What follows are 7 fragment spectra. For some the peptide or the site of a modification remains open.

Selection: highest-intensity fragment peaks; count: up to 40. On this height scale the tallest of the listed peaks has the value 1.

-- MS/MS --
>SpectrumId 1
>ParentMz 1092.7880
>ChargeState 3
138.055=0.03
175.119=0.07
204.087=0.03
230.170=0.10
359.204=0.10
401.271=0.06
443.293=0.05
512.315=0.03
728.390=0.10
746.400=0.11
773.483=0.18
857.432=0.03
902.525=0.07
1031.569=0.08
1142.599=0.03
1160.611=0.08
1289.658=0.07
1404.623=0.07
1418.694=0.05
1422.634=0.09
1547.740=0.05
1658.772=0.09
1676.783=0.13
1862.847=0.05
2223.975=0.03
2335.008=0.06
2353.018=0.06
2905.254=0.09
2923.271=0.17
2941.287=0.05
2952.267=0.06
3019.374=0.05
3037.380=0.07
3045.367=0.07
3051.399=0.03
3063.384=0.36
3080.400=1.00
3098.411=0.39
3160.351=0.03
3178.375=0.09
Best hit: (+229.16)-GRS(+79.97)TDEYS(+79.97)EADEEEEEEEGK(+229.16)PSR
P(correct): 60%
Other candidates: (+229.16)-GRST(+79.97)DEYS(+79.97)EADEEEEEEEGK(+229.16)PSR 20%; (+229.16)-GRSTDEY(+79.97)S(+79.97)EADEEEEEEEGK(+229.16)PSR 15%
Source protein: Remodeling and spacing factor 1 (RSF1, Q96T23); Observed mass: 3275.342 Da
Assignments (top candidate): 773.483 (y5), 1676.783 (y12), 230.170 (intact tag), 359.204 (y3), 728.390 (b5-H3PO4), 1658.772 (y12-H2O), 1160.611 (y8), 1031.569 (y7), 902.525 (y6), 1289.658 (y9), 175.119 (y1), 2353.018 (y18-H3PO4), 1418.694 (y10), 443.293 (b2), 1547.740 (y11), 1862.847 (y14), 857.432 (b6-H3PO4), 512.315 (b3-H3PO4), 2223.975 (y17-H3PO4), 1142.599 (y8-H2O)

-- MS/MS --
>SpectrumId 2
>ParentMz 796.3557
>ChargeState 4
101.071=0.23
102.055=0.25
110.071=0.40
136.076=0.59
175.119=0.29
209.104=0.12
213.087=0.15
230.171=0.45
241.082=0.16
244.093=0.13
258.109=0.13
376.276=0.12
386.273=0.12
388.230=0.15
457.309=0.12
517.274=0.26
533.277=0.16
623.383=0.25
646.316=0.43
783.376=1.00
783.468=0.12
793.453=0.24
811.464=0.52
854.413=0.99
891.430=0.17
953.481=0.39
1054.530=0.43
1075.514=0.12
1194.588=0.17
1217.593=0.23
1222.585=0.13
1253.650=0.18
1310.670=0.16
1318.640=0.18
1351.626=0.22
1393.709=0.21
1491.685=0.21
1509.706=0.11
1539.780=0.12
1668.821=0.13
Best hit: (+229.16)-RAPSTS(+79.97)PS(+79.97)FEGTQETYTVAHEENVR
P(correct): 45%
Other candidates: (+229.16)-RAPS(+79.97)TSPS(+79.97)FEGTQETYTVAHEENVR 35%; (+229.16)-RAPS(+79.97)TS(+79.97)PSFEGTQETYTVAHEENVR 10%; (+229.16)-RAPST(+79.97)SPS(+79.97)FEGTQETYTVAHEENVR 5%
Source protein: MAPK regulated corepressor interacting protein 2 (MCRIP2, Q9BUT9); Observed mass: 3181.394 Da
Assignments (top candidate): 783.376 (y6), 854.413 (y7), 136.076 (Y immonium), 811.464 (b6-H3PO4), 230.171 (intact tag), 1054.530 (y9), 646.316 (y5), 110.071 (H immonium), 953.481 (y8), 175.119 (y1), 517.274 (y4), 623.383 (b4-H2O), 102.055 (E immonium), 1217.593 (y10), 101.071 (Q immonium), 1351.626 (b10-H3PO4), 1318.640 (y11), 891.430 (b6-H2O), 388.230 (y3), 258.109 (QE internal), 1222.585 (b9-H3PO4), 244.093 (EN internal), 1075.514 (b8-H3PO4), 457.309 (b2), 386.273 (b1), 209.104 (AH internal), 1509.706 (b12-H3PO4)

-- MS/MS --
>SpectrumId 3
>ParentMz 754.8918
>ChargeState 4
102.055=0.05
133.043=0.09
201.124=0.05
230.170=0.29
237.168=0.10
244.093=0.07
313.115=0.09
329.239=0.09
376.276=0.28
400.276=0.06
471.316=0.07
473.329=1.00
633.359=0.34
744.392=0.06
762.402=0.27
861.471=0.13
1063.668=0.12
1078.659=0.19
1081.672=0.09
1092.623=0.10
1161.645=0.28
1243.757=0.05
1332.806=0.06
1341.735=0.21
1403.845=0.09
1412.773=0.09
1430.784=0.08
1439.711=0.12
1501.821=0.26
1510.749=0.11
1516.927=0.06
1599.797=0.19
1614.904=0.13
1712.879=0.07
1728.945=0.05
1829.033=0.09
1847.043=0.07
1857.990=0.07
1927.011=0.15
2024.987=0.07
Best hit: (+229.16)-VAAS(+79.97)PK(+229.16)S(+79.97)PTAALNESLVEC(+57.02)PK(+229.16)
P(correct): 85%
Other candidates: (+229.16)-VAAS(+79.97)PK(+229.16)SPT(+79.97)AALNESLVEC(+57.02)PK(+229.16) 10%
PTMs: a TMT 6/10/11-plex tag on the N-terminus, phosphorylation on S4, a TMT 6/10/11-plex tag on K6, phosphorylation on S7, carbamidomethylation on C19 and a TMT 6/10/11-plex tag on K21; Source protein: Centrosomal protein of 55 kDa (CEP55, Q53EZ4); Observed mass: 3015.538 Da
Assignments (top candidate): 473.329 (y2), 633.359 (y3), 230.170 (intact tag), 1161.645 (b7-H3PO4), 376.276 (y1), 762.402 (y4), 1501.821 (b11-H3PO4), 1599.797 (b11), 1614.904 (b12-H3PO4), 861.471 (y5), 1439.711 (b9-H2O), 1510.749 (b10-H2O), 237.168 (y2(2+)), 1092.623 (b6), 329.239 (b1), 133.043 (C(cam) immonium), 1430.784 (b10-H3PO4), 244.093 (NE internal), 471.316 (b3), 1857.990 (b14-H3PO4), 2024.987 (b15-H2O), 1712.879 (b12), 400.276 (b2), 744.392 (y4-H2O), 201.124 (SL internal), 102.055 (E immonium), 1728.945 (b13-H3PO4)

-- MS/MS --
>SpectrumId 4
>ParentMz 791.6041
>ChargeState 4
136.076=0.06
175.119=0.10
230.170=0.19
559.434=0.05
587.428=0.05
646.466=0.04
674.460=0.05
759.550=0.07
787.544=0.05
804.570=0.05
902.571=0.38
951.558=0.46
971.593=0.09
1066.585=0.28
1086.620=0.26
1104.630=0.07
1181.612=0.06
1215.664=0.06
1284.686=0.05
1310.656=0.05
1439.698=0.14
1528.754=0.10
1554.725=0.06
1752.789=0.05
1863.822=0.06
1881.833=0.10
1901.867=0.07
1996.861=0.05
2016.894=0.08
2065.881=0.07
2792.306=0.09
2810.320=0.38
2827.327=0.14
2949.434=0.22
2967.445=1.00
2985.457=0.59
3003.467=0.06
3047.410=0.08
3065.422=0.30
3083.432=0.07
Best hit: (+229.16)-K(+229.16)SLDS(+79.97)DES(+79.97)EDEEDDYQQK(+229.16)R
P(correct): 99%
PTMs: a TMT 6/10/11-plex tag on the N-terminus, a TMT 6/10/11-plex tag on K1, phosphorylation on S5, phosphorylation on S8 and a TMT 6/10/11-plex tag on K18; Source protein: 28 kDa heat- and acid-stable phosphoprotein (PDAP1, Q13442); Observed mass: 3162.387 Da
Assignments: 951.558 (y5), 902.571 (b4), 1066.585 (y6), 1086.620 (b6-H3PO4), 230.170 (intact tag), 1439.698 (y9), 1881.833 (y13-H3PO4), 175.119 (y1), 971.593 (b5-H3PO4), 759.550 (a3), 1554.725 (y10), 136.076 (Y immonium), 1181.612 (y7), 1215.664 (b7-H3PO4), 1996.861 (y14-H3PO4), 587.428 (b1), 559.434 (a1), 1752.789 (y12-H3PO4), 674.460 (b2), 1310.656 (y8), 787.544 (b3), 646.466 (a2)

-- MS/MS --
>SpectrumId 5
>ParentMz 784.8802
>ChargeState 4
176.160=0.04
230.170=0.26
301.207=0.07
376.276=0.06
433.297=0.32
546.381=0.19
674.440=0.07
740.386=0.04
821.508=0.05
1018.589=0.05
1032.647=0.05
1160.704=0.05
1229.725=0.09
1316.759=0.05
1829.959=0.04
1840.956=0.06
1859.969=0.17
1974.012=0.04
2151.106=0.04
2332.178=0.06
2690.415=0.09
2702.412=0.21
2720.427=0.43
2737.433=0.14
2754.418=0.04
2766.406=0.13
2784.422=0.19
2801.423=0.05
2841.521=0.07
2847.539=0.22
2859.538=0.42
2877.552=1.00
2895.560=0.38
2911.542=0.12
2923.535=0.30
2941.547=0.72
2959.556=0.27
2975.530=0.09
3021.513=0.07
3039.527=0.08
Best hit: (+229.16)-ALSSSK(+229.16)QS(+79.97)SS(+79.97)SRDDNM(+15.99)FQIGK(+229.16)
P(correct): 20%
Other candidates: (+229.16)-ALSSSK(+229.16)QS(+79.97)SSS(+79.97)RDDNM(+15.99)FQIGK(+229.16) 20%; (+229.16)-ALSSSK(+229.16)QSS(+79.97)S(+79.97)SRDDNM(+15.99)FQIGK(+229.16) 15%; (+229.16)-ALSSSK(+229.16)QSS(+79.97)SS(+79.97)RDDNM(+15.99)FQIGK(+229.16) 15%; other 30%
Observed mass: 3135.492 Da
Assignments (top candidate): 433.297 (y2), 230.170 (intact tag), 546.381 (y3), 1229.725 (b8-H3PO4), 301.207 (b1), 674.440 (y4), 376.276 (y1), 1018.589 (y7-CH4SO), 821.508 (y5), 1160.704 (b7), 1032.647 (b6), 1316.759 (b9-H3PO4)

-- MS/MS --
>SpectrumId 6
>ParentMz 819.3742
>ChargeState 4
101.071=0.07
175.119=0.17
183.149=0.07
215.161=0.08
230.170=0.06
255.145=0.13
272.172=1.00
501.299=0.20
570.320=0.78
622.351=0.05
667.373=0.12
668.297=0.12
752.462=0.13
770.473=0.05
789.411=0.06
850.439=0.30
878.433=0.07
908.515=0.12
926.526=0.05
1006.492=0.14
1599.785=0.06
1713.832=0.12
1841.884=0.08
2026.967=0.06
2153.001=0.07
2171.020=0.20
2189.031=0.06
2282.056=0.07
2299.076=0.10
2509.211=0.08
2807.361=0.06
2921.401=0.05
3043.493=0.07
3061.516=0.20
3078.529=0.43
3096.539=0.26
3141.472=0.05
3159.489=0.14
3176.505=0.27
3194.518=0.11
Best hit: (+229.16)-RDS(+79.97)PLQGSGQQNSQAGQRNS(+79.97)TSSIEPR
P(correct): 40%
Other candidates: (+229.16)-RDS(+79.97)PLQGSGQQNS(+79.97)QAGQRNSTSSIEPR 35%; (+229.16)-RDS(+79.97)PLQGS(+79.97)GQQNSQAGQRNSTSSIEPR 5%; other 20%
Observed mass: 3273.468 Da
Assignments (top candidate): 272.172 (y2), 570.320 (b3-H3PO4), 850.439 (a5), 2171.020 (y21-H3PO4), 501.299 (b2), 175.119 (y1), 1006.492 (b6), 255.145 (y2-NH3), 668.297 (b3), 908.515 (b6-H3PO4), 1713.832 (y16-H3PO4), 667.373 (b4-H3PO4), 2299.076 (y22-H3PO4), 2509.211 (y24-H3PO4), 1841.884 (y17-H3PO4), 101.071 (Q immonium), 878.433 (b5), 789.411 (y7), 230.170 (intact tag), 2026.967 (y19-H3PO4), 1599.785 (y15-H3PO4)

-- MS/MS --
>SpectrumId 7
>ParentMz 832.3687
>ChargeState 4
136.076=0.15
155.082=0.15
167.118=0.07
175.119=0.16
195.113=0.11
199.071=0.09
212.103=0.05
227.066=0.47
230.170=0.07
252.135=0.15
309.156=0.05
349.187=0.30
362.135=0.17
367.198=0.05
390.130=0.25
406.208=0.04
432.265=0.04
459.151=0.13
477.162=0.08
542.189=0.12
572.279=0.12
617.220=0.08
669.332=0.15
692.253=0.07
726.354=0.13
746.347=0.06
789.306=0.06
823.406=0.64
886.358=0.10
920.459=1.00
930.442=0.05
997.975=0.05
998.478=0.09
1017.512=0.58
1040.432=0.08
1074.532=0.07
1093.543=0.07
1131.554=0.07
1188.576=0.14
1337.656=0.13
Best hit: (+42.01)-S(+79.97)DYSTGGPPPGPPPPAGGGGGAGGAGGGPPPGPPGAGDR
P(correct): 90%
PTMs: acetylation on the N-terminus and phosphorylation on S1; Source protein: Far upstream element-binding protein 2 (KHSRP, Q92945); Observed mass: 3325.446 Da
Assignments: 920.459 (y10), 823.406 (y9), 1017.512 (y11), 227.066 (b2-H3PO4), 349.187 (GPPP internal), 390.130 (b3-H3PO4), 175.119 (y1), 252.135 (GPP internal), 136.076 (Y immonium), 155.082 (GP internal), 669.332 (y7), 1188.576 (y14), 726.354 (y8), 572.279 (y6), 195.113 (PP internal), 886.358 (b9-H3PO4), 998.478 (y26(2+) iso1), 477.162 (b4-H3PO4), 1040.432 (b11-H3PO4), 167.118 (PP-CO internal), 1131.554 (y13), 692.253 (b7-H3PO4), 1074.532 (y12), 789.306 (b8-H3PO4), 997.975 (y26(2+)), 212.103 (GGP internal), 309.156 (GGPP internal), 406.208 (PGPPG internal)

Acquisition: The material is from Homo sapiens. Sorted SFTPCtdTomato+ iAEC2s on day 113; guanidinium lysis, trypsin digestion, TMT-11plex labelling, high-pH reverse-phase fractionation into 12 fractions, Fe-NTA phosphopeptide enrichment; nanoLC-MS/MS on Q Exactive HF-X with HCD. Digest: trypsin. Source instrument: Q Exactive HF-X. These are deconvoluted peaks, so an ion of higher charge, the precursor included, can appear at its 1+ m/z.